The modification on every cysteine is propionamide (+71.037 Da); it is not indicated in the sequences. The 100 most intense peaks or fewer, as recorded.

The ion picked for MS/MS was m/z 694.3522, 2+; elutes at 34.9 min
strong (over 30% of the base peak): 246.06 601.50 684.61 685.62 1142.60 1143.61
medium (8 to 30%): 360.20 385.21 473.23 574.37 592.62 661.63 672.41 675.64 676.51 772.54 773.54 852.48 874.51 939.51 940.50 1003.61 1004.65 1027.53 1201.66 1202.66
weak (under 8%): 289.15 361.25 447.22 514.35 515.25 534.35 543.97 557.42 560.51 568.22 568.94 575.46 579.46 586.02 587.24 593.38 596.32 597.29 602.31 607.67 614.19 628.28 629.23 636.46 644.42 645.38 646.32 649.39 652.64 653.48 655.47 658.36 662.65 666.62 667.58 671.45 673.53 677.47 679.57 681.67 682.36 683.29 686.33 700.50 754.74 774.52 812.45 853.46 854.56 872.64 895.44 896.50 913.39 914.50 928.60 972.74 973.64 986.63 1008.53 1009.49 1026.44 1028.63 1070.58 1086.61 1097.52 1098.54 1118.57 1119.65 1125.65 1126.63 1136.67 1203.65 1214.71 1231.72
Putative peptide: RIDESVPMVDAR
Reliability: secure
Formula: C57H98N18O20S; Mass error: -1.9 ppm; Matched intensity: 42%; Cleavages seen: 9 of 11; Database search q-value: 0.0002
Peak identities: [(246.06, "y(2)"), (385.21, "b(3)"), (514.35, "b(4)"), (574.37, "y(5)-NH3"), (575.46, "y(5)-NH3 isotope"), (601.50, "b(5)"), (602.31, "b(5) isotope"), (672.41, "a(6)"), (682.36, "b(6)-H2O"), (700.50, "b(6)"), (874.51, "y(8)"), (928.60, "b(8)"), (1003.61, "y(9)"), (1004.65, "y(9) isotope"), (1009.49, "b(9)-H2O"), (1027.53, "b(9)"), (1028.63, "b(9) isotope"), (1118.57, "y(10)"), (1125.65, "b(10)-NH3"), (1126.63, "b(10)-NH3 isotope"), (1142.60, "b(10)"), (1143.61, "b(10) isotope"), (1231.72, "y(11)")]

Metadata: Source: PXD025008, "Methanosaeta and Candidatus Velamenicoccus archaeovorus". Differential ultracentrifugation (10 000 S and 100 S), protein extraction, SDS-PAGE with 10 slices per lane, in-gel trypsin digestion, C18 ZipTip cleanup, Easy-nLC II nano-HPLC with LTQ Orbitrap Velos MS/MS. The sample: run type: fraction series; organism: Methanosaeta and Candidatus Velamenicoccus archaeovorus (enrichment culture); material: cells; medium: methanogenic medium with limonene as carbon source; extract: 10 000 S pellet (10kS cells); fraction: gel slice 04. Cleaved with trypsin. Which instrument and fragmentation? LTQ Orbitrap Velos and CID. MS2 resolution: low (0.5 m/z tolerance).